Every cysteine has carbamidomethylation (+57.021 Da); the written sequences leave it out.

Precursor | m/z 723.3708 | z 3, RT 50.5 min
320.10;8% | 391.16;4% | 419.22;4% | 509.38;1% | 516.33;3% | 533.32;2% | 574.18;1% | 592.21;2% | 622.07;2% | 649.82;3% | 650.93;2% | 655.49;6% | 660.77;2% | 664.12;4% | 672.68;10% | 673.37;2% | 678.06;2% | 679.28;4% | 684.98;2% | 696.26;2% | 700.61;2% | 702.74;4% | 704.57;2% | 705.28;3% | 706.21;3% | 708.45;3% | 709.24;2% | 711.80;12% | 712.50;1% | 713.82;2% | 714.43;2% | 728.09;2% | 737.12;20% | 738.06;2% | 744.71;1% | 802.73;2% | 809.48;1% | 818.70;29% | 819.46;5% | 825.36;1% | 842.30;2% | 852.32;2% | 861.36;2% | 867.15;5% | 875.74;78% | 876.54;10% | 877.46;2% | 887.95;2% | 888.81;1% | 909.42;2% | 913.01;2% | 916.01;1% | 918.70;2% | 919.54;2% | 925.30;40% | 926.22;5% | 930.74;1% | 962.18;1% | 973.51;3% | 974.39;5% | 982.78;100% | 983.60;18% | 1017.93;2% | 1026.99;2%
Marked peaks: 622.07 -> y10^2+, 672.68 -> y11^2+, 737.12 -> y12^2+, 818.70 -> y13^2+, 925.30 -> y15^2+, 982.78 -> y16^2+, 320.10 -> b3, 419.22 -> b4, 533.32 -> b5, 679.28 -> b6-NH3, 909.42 -> b8-NH3, 875.74 -> y14^2+ or b15^2+
What it could be:
  GFDVNYETLIEEIARRDK (almost certain, 99%)
Modifications: none | Molecular formula: C95H150N26O32 | Monoisotopic mass: 2167.0909 Da | Error: -0.2 ppm | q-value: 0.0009 | Source protein: Cytidylate kinase (cmk, P38493) | Protein positions: 165-182 | Organism: Bacillus subtilis

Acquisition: Sample origin: Bacillus subtilis subsp. subtilis str. 168. The sample: strain: 168 trp+; material: cells (intracellular proteins); extract: Lys-C digest; method: LTQ Orbitrap Elite, CID. The spectra were recorded with CID fragmentation. MS2 resolution: low (0.5 m/z tolerance).